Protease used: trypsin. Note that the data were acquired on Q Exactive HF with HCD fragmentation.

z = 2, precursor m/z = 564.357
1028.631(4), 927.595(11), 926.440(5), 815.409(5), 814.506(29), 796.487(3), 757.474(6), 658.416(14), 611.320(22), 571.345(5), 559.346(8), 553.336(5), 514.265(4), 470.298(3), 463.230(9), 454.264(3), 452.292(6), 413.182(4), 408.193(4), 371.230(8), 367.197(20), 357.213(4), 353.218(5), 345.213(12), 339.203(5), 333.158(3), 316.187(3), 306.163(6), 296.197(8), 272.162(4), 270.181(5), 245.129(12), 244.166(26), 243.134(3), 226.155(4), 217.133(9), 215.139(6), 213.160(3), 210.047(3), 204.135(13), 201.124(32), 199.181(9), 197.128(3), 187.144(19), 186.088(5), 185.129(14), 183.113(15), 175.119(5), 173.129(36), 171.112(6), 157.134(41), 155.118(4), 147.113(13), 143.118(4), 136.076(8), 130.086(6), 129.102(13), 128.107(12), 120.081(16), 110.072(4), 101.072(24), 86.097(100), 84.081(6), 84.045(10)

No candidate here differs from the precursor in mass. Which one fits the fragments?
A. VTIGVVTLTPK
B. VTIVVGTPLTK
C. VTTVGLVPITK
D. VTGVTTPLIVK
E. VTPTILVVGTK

Answer: A

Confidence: confident, 99%
Labelled peaks: 84.081 (immonium K-NH3), 86.097 (immonium L/I), 129.102 (y1-H2O), 130.086 (y1-NH3), 143.118 (int(IG-CO)), 147.113 (y1), 171.112 (int(IG)), 173.129 (a2), 183.113 (b2-H2O), 187.144 (int(TI-CO)), 197.128 (int(TI-H2O)), 201.124 (b2), 215.139 (int(TI)), 226.155 (y2-H2O), 244.166 (y2), 270.181 (int(IGV)), 272.162 (int(TIG)), 296.197 (b3-H2O), 316.187 (int(TLT)), 345.213 (y3), 353.218 (b4-H2O), 357.213 (int(GVVT)), 371.230 (b4), 452.292 (b5-H2O), 470.298 (b5), 559.346 (y5), 658.416 (y6), 757.474 (y7), 796.487 (y8-H2O), 814.506 (y8), 927.595 (y9), 1028.631 (y10)